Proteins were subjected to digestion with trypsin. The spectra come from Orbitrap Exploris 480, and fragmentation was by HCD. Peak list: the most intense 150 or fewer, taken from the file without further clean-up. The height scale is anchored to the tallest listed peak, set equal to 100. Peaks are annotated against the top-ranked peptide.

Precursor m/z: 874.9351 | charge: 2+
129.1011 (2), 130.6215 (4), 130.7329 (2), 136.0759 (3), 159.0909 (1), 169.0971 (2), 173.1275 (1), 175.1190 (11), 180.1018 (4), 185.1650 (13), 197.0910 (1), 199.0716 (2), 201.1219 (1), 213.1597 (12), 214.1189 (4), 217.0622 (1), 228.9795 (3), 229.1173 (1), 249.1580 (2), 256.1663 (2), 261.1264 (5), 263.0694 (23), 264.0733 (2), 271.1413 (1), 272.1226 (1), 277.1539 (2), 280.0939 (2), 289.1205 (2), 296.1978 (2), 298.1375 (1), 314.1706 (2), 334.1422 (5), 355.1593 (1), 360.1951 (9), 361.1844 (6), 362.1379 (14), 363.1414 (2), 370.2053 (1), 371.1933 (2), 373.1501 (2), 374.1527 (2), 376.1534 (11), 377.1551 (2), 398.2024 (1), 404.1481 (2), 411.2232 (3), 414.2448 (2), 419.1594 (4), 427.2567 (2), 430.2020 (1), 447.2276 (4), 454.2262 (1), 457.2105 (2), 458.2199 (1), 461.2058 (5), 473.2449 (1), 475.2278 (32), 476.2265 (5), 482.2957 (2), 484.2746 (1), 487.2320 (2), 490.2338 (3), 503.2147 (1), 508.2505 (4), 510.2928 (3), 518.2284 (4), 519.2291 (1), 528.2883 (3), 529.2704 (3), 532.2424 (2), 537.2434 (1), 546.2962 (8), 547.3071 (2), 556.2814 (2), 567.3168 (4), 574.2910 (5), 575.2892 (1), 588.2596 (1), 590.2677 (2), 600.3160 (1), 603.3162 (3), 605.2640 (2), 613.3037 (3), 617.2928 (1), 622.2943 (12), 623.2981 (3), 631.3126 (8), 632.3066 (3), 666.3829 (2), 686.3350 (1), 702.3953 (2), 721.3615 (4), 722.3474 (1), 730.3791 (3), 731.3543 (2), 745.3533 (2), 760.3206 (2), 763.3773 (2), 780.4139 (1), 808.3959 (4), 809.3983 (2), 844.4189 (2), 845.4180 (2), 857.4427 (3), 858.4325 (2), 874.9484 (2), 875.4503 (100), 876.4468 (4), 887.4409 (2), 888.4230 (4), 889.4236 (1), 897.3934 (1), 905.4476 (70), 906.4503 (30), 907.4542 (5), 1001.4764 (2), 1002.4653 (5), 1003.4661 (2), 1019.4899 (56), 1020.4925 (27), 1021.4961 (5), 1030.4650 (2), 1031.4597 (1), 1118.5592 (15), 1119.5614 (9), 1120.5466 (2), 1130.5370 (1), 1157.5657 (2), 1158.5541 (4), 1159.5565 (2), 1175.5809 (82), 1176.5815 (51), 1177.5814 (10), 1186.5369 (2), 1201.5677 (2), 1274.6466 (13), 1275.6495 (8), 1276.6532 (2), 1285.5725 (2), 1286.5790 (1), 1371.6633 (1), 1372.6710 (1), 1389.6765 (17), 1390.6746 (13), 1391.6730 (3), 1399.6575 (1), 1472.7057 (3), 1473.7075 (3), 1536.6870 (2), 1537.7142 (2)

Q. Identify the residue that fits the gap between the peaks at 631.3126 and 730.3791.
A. Here the gap is 99.0665, a match for valine (V) with its residue mass of 99.0684.

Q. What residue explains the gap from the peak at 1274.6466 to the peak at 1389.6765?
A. Gap of 115.0299 observed, consistent with residue mass 115.0269 for aspartate (D).

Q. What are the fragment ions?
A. y1 +R at 175.1190 | y3 +GE at 361.1844 | y4 +F at 508.2505 | y5 +N at 622.2943 | y6 +V at 721.3615 | y7 +S at 808.3959 | y8 +P at 905.4476 | y9 +N at 1019.4899 | y10 +V at 1118.5592 | y11 +G at 1175.5809 | y12 +V at 1274.6466 | y13 +D at 1389.6765 | b2 +VL at 213.1597 | b3 +M[+15.9949] at 360.1951 | b5 +DV at 574.2910 | b6 +G at 631.3126 | b7 +V at 730.3791 | b8 +N at 844.4189 | y5-NH3 at 605.2640 | y8-H2O at 887.4409 | y8-NH3 at 888.4230 | y9-H2O at 1001.4764 | y9-NH3 at 1002.4653 | y11-H2O at 1157.5657 | y11-NH3 at 1158.5541 | y13-H2O 2+ at 686.3350 | y14-CH4SO at 1472.7057 | b3-CH4SO at 296.1978 | b4-CH4SO at 411.2232 | b4-H2O at 457.2105 | b5-CH4SO at 510.2928 | b5-H2O at 556.2814 | b6-CH4SO at 567.3168 | b6-H2O at 613.3037 | b7-CH4SO at 666.3829 | b13-NH3 at 1371.6633 | a2 at 185.1650 | a5 at 546.2962 | a6 at 603.3162 | int. VN at 214.1189 | int. VGV at 256.1663 | int. LM[+15.9949] at 261.1264 | int. M[+15.9949]D at 263.0694 | int. GVN at 271.1413 | int. DVG at 272.1226 | int. FGE at 334.1422 | int. M[+15.9949]DV at 362.1379 | int. VGVN at 370.2053 | int. DVGV at 371.1933 | int. LM[+15.9949]D at 376.1534 | int. VNPS at 398.2024 | int. M[+15.9949]DVG at 419.1594 | int. M[+15.9949]D isotope at 264.0733 | int. M[+15.9949]DV isotope at 363.1414 | int. LM[+15.9949]D isotope at 377.1551 | b5 isotope at 575.2892 | y5 isotope at 623.2981 | y7 isotope at 809.3983 | b8 isotope at 845.4180 | y8-NH3 isotope at 889.4236 | y8 isotope at 906.4503 | y8 2nd isotope at 907.4542 | y9-NH3 isotope at 1003.4661 | y9 isotope at 1020.4925 | y9 2nd isotope at 1021.4961 | y10 isotope at 1119.5614 | y11-NH3 isotope at 1159.5565 | y11 isotope at 1176.5815 | y11 2nd isotope at 1177.5814 | y12 isotope at 1275.6495 | y12 2nd isotope at 1276.6532 | b13-NH3 isotope at 1372.6710 | y13 isotope at 1390.6746 | y13 2nd isotope at 1391.6730 | y14-CH4SO isotope at 1473.7075

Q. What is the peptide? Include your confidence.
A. VLM[+15.9949]DVGVNPSVNFGER
Conf.: 99%

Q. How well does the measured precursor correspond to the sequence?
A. The theoretical value, m/z 874.9354, yields a relative error of -0.4 ppm.

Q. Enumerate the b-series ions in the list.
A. b2, b3, b5, b6, b7 and b8.

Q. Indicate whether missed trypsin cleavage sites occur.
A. Zero missed sites.

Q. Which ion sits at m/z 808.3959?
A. Identity of m/z 808.3959: y7 - the last 7 residues (SVNFGER), charge 1+.